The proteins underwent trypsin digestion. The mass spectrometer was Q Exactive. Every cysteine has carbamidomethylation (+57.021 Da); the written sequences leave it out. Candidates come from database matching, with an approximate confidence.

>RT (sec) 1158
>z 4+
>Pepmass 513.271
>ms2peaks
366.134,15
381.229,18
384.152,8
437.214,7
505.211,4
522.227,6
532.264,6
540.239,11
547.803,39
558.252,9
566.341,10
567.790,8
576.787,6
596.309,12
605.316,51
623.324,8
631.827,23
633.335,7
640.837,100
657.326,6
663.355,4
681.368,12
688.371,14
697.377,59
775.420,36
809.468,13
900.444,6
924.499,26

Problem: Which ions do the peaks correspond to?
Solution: 381.23 [y3], 384.15 [b4-H2O], 540.24 [b6-H2O], 547.80 [y10++], 558.25 [b6], 566.34 [y5], 596.31 [y11-H2O++], 605.32 [y11++], 631.83 [y12-H2O++], 640.84 [y12++], 657.33 [b7], 681.37 [y6], 688.37 [y13-H2O++], 697.38 [y13++], 775.42 [y15++], 809.47 [y7], 924.50 [y8]

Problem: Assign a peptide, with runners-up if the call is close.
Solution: {"EGQSVGVIADGIDKN(deam)GKPHK": "confident"}

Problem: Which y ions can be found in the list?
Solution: y3, y5, y6, y7, y8, y10, y11, y12, y13 and y15.

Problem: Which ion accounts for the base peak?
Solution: Ion y12++ is the peak at m/z 640.837: the last 12 residues (ADGIDKNGKPHK), charge 2+.